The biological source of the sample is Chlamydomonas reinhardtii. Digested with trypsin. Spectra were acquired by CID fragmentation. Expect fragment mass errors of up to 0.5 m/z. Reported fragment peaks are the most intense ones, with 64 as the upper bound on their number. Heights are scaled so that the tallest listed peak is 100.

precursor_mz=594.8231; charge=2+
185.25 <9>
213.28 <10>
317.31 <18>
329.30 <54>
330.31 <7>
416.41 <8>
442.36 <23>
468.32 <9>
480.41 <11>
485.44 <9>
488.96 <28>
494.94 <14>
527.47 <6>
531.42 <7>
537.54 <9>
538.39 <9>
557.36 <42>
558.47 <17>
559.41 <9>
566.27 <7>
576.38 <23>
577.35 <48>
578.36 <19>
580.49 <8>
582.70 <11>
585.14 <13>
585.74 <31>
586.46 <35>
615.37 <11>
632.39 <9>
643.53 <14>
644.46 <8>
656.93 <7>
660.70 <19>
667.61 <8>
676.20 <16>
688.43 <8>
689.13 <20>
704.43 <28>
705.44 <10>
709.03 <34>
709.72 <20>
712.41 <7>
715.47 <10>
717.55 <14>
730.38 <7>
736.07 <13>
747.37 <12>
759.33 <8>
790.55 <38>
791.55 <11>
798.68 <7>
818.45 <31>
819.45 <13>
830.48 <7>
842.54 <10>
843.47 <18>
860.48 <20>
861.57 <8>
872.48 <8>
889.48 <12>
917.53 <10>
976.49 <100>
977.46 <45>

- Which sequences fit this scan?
  LVSANFDLPGR
Chance of being right: 99%

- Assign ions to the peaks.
  185.25 → a2
213.28 → b2
329.30 → y3
442.36 → y4
468.32 → b5-NH3
485.44 → b5
488.96 → y9²⁺
557.36 → y5
558.47 → y5 13C
585.74 → prec-H2O²⁺
615.37 → b6-NH3
632.39 → b6
704.43 → y6
705.44 → y6 13C
730.38 → b7-NH3
747.37 → b7
818.45 → y7
819.45 → y7 13C
842.54 → b8-H2O
843.47 → b8-NH3
860.48 → b8
861.57 → b8 13C
872.48 → y8-NH3
889.48 → y8
976.49 → y9
977.46 → y9 13C

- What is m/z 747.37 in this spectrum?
  m/z 747.37 is b7: the first 7 residues (LVSANFD), charge 1+.

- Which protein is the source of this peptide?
  Uncharacterized protein (CHLRE_06g302305v5, A0A2K3DR16), residues 36 to 46.